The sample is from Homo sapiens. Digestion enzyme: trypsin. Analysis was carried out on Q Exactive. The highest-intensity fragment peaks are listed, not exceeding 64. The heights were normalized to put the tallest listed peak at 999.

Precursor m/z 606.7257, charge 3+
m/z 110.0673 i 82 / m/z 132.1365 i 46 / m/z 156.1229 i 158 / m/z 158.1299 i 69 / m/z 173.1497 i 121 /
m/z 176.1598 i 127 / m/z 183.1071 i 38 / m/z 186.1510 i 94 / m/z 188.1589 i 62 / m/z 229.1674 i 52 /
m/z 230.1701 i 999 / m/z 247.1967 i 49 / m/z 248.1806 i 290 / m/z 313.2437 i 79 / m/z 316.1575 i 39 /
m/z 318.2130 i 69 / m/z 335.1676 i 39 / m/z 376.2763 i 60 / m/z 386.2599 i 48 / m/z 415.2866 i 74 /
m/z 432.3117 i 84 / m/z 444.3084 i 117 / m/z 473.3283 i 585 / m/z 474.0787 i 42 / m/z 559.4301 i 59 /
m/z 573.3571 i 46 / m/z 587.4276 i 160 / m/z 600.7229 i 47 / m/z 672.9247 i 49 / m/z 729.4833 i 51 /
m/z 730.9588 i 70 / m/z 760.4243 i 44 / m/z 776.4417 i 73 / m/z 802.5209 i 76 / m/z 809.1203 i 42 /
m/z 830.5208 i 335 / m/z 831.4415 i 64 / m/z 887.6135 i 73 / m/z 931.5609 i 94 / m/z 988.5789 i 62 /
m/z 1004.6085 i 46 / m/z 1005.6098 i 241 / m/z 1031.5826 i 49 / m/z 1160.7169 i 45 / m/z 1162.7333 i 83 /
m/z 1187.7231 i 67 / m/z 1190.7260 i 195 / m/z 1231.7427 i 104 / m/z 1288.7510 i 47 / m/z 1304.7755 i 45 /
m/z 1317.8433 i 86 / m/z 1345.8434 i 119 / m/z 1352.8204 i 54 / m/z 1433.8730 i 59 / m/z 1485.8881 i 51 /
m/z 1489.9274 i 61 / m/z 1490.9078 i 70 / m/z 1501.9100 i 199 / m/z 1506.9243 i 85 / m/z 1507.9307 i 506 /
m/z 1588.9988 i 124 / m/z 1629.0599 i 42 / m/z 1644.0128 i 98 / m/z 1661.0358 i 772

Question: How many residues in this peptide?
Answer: 8 residues.

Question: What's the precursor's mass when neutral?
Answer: 1817.155 Da, i.e. (m/z − 1.00728) × 3.

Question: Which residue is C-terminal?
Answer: The residue is lysine (K).

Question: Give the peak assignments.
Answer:
m/z 230.1701: tag ion
m/z 376.2763: y1
m/z 444.3084: y4 2+
m/z 473.3283: y2
m/z 559.4301: a1
m/z 587.4276: b1
m/z 600.7229: prec-H2O 3+
m/z 802.5209: b3
m/z 887.6135: y4
m/z 931.5609: b4
m/z 988.5789: b5
m/z 1231.7427: y7
m/z 1317.8433: a6
m/z 1345.8434: b6

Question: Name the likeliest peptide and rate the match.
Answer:
#1 [+229.1629]-K[+229.1629]SQEGK[+229.1629]PK[+229.1629] (high)

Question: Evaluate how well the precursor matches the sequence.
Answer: The expected m/z is 606.7255, making the error +0.4 ppm.